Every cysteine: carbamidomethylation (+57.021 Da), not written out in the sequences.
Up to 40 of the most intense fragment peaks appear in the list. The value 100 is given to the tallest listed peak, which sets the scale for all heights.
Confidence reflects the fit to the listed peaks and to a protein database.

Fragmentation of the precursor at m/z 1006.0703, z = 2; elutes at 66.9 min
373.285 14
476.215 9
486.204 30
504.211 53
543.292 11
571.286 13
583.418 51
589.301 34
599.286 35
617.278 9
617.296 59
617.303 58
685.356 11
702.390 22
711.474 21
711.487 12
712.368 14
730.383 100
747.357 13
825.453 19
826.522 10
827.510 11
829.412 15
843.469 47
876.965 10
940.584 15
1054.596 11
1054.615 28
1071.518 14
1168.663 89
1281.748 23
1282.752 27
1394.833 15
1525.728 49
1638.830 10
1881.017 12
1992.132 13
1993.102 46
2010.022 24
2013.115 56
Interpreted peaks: 373.285 y3 +IIK, 583.418 y5 +PL, 711.474 y6 +Q, 1054.615 y9 +DLD, 1168.663 y10 +N, 1281.748 y11 +I, 1394.833 y12 +I, 504.211 b5, 617.296 b6 +I, 730.383 b7 +I, 843.469 b8 +I, 1525.728 b14, 1638.830 b15 +L, 1881.017 y17-NH3, 486.204 b5-H2O, 599.286 b6-H2O, 712.368 b7-H2O, 825.453 b8-H2O, 476.215 a5, 589.301 a6, 702.390 a7, 1282.752 y11 isotope
Peptide call: LSGMN[Deamidated]IIINDLDQPLIIK (0.95)
Chemical formula: C90H155N21O28S
Bonds covered: 9 of 17
Source protein: starch synthase (D1631_15570, A0A3M7LAJ4)
Taxon: Chryseobacterium nematophagum
Observed mass: 2010.126 Da

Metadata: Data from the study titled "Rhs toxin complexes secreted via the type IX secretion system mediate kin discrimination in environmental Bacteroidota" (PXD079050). The biological source of the sample is Chryseobacterium nematophagum. The digestion used trypsin. For these measurements the instrument was timsTOF HT.